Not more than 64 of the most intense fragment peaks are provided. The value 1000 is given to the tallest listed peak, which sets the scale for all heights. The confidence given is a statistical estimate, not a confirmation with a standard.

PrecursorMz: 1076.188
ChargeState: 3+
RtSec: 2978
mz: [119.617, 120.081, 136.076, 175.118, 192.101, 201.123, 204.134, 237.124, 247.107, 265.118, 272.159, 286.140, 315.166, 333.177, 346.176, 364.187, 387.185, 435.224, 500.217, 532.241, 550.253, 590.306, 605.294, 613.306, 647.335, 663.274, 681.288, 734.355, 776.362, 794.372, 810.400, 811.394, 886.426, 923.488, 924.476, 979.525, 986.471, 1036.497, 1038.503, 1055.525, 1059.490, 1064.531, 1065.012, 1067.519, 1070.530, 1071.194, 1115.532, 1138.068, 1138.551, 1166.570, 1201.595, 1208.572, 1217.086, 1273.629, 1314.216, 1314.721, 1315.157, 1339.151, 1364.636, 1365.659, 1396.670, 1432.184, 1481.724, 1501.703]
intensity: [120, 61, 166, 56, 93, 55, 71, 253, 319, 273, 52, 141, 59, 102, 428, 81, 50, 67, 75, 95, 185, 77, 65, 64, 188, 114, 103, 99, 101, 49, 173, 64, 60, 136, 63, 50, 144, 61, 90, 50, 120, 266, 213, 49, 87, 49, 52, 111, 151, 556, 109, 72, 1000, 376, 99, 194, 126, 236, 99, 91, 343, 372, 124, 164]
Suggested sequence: YTVADMITGFGVAEAAKHYYDIYGGTVEGK
Confidence in the match: confident
Mods: none; Elemental formula: C147H216N34O46S; Matched intensity: 80%; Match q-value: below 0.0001; From protein: Glu/Leu/Phe/Val dehydrogenase (Celly_2037, F0RDU8); Residues: 178-207; Neutral mass: 3225.542 Da
Peak assignments: 120.081 [immonium F], 136.076 [immonium Y], 201.123 [int. TV], 204.134 [y(2)], 237.124 [a(2)], 247.107 [b(2)-H2O], 265.118 [b(2)], 272.159 [int. TVA], 286.140 [int. VAD], 315.166 [y(3)-H2O], 333.177 [y(3)], 346.176 [b(3)-H2O], 364.187 [b(3)], 387.185 [int. TVAD], 435.224 [b(4)], 532.241 [b(5)-H2O], 550.253 [b(5)], 590.306 [y(6)], 647.335 [y(7)], 663.274 [b(6)-H2O], 681.288 [b(6)], 776.362 [b(7)-H2O], 794.372 [b(7)], 810.400 [y(8)], 886.426 [y(16)^2], 923.488 [y(9)], 986.471 [y(18)^2], 1038.503 [y(10)], 1055.525 [y(20)-H2O^2], 1064.531 [y(20)^2], 1070.530 [precursor-NH3^3], 1138.068 [y(21)^2], 1166.570 [y(22)^2], 1201.595 [y(11)], 1208.572 [y(23)-NH3^2], 1217.086 [y(23)^2], 1273.629 [y(24)^2], 1339.151 [y(25)^2], 1364.636 [y(12)], 1396.670 [y(26)^2], 1432.184 [y(27)^2], 1481.724 [y(28)^2], 1501.703 [y(13)]

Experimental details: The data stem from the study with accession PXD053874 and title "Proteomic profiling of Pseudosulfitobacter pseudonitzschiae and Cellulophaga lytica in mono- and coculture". Species listed for the study: Cellulophaga lytica and Pseudosulfitobacter pseudonitzschiae. Sample details: material: cells from agar colonies; medium: RMAR agar (1.2% agar). The proteins were cleaved with trypsin. The fragmentation method was HCD, and the measurements were made on Orbitrap Exploris 480.